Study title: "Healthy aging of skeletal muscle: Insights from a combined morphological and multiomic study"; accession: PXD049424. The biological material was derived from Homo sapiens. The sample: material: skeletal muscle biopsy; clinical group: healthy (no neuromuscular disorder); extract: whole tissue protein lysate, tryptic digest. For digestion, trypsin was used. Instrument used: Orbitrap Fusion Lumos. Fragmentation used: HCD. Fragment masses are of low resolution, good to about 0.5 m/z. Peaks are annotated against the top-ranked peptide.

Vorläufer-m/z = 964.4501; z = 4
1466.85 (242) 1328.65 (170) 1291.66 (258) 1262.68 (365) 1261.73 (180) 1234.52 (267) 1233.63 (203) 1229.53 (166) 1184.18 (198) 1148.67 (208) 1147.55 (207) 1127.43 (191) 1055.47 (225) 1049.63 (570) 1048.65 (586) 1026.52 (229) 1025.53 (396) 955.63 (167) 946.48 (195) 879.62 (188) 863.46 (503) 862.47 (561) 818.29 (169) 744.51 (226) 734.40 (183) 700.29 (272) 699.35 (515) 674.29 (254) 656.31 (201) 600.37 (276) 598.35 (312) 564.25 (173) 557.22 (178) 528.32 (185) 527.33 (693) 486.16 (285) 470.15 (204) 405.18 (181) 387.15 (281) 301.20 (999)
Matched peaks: 301.20 y3 | 527.33 y5 | 598.35 y6 | 699.35 y7 | 862.47 y8 | 1025.53 y9 | 1184.18 y21^2 | 1233.63 y22^2 | 1055.47 y29^3 | 405.18 b4 | 387.15 b4-18 | 674.29 b7-18 | 528.32 y5+i | 700.29 y7+i | 1026.52 y9+i
Top candidate: VTCTVSTPDGAELDVDVVENHDGTFDIYYTAPEPGK (fairly confident, 90%)
Calculated mass: 3853.7516 Da
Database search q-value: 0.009